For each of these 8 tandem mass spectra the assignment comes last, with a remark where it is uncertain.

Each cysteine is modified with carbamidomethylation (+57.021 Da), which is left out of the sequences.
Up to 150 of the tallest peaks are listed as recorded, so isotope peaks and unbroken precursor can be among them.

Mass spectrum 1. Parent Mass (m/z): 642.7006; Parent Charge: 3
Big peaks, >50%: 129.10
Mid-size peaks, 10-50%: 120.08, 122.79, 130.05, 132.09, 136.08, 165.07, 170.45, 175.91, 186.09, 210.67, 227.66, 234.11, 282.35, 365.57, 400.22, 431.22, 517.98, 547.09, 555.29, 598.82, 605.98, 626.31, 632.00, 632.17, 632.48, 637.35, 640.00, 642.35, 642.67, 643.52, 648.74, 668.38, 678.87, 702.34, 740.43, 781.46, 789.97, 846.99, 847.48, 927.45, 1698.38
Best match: DRSPVIIKAGKTNVVNSQ
Est. probability: 90%
PTMs: none | Precursor mass error: +5.5 ppm | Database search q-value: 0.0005 | Precursor neutral mass: 1925.080 Da
Ions assigned: y2+ 234.11, b5+ 555.29, b6+ 668.38, b7+ 781.46, b14++ 740.43, b15++ 789.97, b16++ 846.99, y1-NH3+ 130.05, b16++ M+1 847.48

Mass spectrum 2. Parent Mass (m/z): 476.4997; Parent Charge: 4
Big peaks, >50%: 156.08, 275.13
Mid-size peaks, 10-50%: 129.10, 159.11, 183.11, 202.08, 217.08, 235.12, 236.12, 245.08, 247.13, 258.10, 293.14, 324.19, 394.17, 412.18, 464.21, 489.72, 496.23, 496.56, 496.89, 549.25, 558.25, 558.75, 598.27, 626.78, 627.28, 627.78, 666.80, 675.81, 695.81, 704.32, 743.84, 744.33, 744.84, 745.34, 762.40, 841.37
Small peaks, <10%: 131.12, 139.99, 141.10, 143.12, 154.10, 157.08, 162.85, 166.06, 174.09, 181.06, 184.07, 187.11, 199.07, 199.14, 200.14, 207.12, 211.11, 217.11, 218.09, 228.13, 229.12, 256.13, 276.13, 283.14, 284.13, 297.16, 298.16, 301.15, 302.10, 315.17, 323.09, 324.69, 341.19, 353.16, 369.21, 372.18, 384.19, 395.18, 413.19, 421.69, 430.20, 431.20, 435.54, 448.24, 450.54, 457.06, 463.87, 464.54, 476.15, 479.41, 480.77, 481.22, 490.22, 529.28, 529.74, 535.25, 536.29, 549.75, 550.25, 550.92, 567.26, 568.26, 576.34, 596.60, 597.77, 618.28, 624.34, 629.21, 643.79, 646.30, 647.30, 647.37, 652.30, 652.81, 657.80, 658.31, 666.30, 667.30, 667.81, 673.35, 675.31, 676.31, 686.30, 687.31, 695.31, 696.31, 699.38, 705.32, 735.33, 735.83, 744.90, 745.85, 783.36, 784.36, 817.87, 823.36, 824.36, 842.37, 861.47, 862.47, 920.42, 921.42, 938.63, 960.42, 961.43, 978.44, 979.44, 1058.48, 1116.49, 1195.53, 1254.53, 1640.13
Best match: DEGIKNASQVVDAKTKEA
Est. probability: 90%
PTMs: none | Precursor mass error: +0.1 ppm | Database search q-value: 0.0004 | Precursor neutral mass: 1901.970 Da
Ions assigned: y4+ 448.24, y5+ 576.34, y6+ 647.37, y6++ 324.19, y7+ 762.40, y8+ 861.47, y9++ 480.77, y14++ 744.90, b2+ 245.08, b3+ 302.10, y10-NH3++ 536.29, a2+ 217.08, a2+ M+1 218.09, y6++ M+1 324.69, y8+ M+1 862.47

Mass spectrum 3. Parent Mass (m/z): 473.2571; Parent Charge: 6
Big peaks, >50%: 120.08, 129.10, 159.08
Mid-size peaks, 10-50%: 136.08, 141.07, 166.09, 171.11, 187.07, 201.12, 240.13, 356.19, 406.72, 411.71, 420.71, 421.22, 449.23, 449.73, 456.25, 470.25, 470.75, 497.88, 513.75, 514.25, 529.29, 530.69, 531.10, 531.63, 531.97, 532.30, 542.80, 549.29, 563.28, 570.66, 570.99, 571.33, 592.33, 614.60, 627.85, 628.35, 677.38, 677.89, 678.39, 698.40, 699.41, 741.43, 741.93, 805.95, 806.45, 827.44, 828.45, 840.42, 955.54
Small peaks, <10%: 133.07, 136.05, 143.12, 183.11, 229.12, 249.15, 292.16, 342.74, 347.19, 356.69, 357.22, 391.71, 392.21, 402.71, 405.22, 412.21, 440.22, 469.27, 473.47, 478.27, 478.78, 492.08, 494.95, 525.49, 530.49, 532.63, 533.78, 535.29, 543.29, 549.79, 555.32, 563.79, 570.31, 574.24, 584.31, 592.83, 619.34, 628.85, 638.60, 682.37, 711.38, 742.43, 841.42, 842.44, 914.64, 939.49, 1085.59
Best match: DAPKRDVDEVVEKVAVEKEKRTFF
Est. probability: 99%
PTMs: none | Precursor mass error: +0.5 ppm | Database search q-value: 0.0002 | Precursor neutral mass: 2833.499 Da
Ions assigned: y1+ 166.09, y4+ 570.31, y5+ 698.40, y6+ 827.44, y7+ 955.54, y7++ 478.27, y8++ 542.80, y9++ 592.33, y10++ 627.85, y11++ 677.38, y12++ 741.43, y13++ 805.95, y14+++ 570.66, b2+ 187.07, b7++ 391.71, b8++ 449.23, b9++ 513.75, b10++ 563.28, y6-H2O++ 405.22, y7-H2O++ 469.27, y10-NH3++ 619.34, b8-H2O++ 440.22, a2+ 159.08, VA-CO internal 143.12, VA internal 171.11, EV-CO internal 201.12, EV internal 229.12, VEK internal 357.22, PKRDVD internal 711.38, imm F 120.08, b8++ M+1 449.73, y7++ M+1 478.78, b9++ M+1 514.25, y8++ M+1 543.29, b10++ M+1 563.79, y14+++ M+1 570.99, y14+++ M+2 571.33, y9++ M+1 592.83, y10++ M+1 628.35, y10++ M+2 628.85, y11++ M+1 677.89, y11++ M+2 678.39, y5+ M+1 699.41, y12++ M+1 741.93, y12++ M+2 742.43, y13++ M+1 806.45, y6+ M+1 828.45

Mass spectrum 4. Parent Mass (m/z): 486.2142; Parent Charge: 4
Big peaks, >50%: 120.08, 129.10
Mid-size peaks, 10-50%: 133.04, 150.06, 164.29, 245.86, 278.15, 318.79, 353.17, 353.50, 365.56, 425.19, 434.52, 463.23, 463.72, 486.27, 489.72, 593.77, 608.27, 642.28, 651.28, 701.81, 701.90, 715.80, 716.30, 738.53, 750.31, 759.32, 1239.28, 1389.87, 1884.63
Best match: DRCSRLHCESESFKM
Est. probability: 90%
PTMs: only the fixed ones | Precursor mass error: -0.7 ppm | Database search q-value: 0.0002 | Precursor neutral mass: 1940.828 Da
Ions assigned: y1+ 150.06, y2+ 278.15, b7++ 463.23, b10++ 651.28, b10+++ 434.52, b11++ 715.80, b12++ 759.32, b10-H2O++ 642.28, b12-H2O++ 750.31, imm F 120.08, imm C(cam) 133.04, b7++ M+1 463.72, b11++ M+1 716.30

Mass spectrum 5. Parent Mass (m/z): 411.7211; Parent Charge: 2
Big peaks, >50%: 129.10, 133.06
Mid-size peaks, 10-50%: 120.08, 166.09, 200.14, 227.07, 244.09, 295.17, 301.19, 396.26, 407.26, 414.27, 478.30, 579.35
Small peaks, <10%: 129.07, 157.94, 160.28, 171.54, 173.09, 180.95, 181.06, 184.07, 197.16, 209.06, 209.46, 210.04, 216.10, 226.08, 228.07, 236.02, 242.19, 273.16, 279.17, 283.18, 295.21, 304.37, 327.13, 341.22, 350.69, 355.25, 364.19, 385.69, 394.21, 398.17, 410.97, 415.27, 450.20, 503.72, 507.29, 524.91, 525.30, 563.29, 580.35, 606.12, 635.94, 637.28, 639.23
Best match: DQTAKLF
Est. probability: 99%
PTMs: none | Precursor mass error: -0.8 ppm | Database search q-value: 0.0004 | Precursor neutral mass: 821.428 Da
Ions assigned: y1+ 166.09, y2+ 279.17, y3+ 407.26, y4+ 478.30, y5+ 579.35, b2+ 244.09, b2-H2O+ 226.08, b2-NH3+ 227.07, b3-H2O+ 327.13, b4-H2O+ 398.17, a2+ 216.10, TAK-H2O internal 283.18, TAK internal 301.19, TAKL internal 414.27, imm F 120.08, b2-NH3+ M+1 228.07, TAKL internal M+1 415.27, y5+ M+1 580.35

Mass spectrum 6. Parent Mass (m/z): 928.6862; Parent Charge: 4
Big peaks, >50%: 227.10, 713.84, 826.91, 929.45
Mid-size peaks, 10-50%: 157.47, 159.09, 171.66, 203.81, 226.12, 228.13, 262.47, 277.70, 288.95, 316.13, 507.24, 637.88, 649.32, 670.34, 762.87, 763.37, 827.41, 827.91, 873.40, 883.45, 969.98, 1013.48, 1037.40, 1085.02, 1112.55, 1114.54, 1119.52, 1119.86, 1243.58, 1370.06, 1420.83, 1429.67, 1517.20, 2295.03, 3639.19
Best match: MRECISVHVGQAGVQIGNACWELYCLEHGIQP
Est. probability: 60%
Precursor neutral mass: 3710.716 Da
Ions assigned: b8+ 1013.48, b8++ 507.24, b9+ 1112.55, b11++ 649.32, b14++ 762.87, b15++ 826.91, b16++ 883.45, y2-H2O+ 226.12, y2-NH3+ 227.10, AGV internal 228.13, imm W 159.09, b14++ M+1 763.37, b15++ M+1 827.41, b15++ M+2 827.91

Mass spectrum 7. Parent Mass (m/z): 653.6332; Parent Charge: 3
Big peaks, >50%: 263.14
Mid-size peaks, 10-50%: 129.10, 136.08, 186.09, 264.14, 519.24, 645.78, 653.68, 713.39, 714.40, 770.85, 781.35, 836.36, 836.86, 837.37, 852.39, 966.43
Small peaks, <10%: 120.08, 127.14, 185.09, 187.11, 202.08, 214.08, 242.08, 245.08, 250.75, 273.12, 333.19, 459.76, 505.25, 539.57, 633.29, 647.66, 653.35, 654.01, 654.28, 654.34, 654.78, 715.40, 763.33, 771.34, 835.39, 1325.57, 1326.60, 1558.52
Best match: DGSSPHSLANASGSGVANSPF
Est. probability: 90%
PTMs: none | Precursor mass error: +0.6 ppm | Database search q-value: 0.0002 | Precursor neutral mass: 1957.878 Da
Ions assigned: y2+ 263.14, y9+ 835.39, b8+ 781.35, b9+ 852.39, b10+ 966.43, b11++ 519.24, b15+ 1325.57, b3-H2O+ 242.08, b8-H2O+ 763.33, SP internal 185.09, AN internal 186.09, NS internal 202.08, NAS internal 273.12, imm F 120.08, y2+ M+1 264.14

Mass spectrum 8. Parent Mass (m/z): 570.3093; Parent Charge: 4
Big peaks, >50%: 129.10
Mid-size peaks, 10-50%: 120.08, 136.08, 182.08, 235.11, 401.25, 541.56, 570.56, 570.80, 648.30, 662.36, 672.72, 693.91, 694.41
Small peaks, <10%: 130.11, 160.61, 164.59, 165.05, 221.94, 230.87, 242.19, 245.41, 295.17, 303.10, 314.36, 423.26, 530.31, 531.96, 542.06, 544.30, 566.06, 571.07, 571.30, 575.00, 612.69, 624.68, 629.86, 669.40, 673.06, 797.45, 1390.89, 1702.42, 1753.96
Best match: DFKEQIMKEISQHKIKIY
Est. probability: 90%
PTMs: none | Precursor mass error: -4.8 ppm | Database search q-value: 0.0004 | Precursor neutral mass: 2277.208 Da
Ions assigned: y1+ 182.08, y2+ 295.17, y3+ 423.26, y6++ 401.25, y10++ 629.86, y11++ 693.91, y16+++ 672.72, y17++++ 541.56, b5+ 648.30, a2+ 235.11, p-NH3++++ 566.06, KI internal 242.19, imm F 120.08, imm Y 136.08, y11++ M+1 694.41

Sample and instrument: The material is from Trichoplusia ni. Sample conditions: strain: High Five cells; material: purified recombinant human UBR4/KCMF1/CALM1 complex with copurified insect proteins; extract: HisTrap affinity and size-exclusion purification. Digest: Asp-N. Fragmentation was carried out by HCD, with Orbitrap Exploris 480 as the instrument.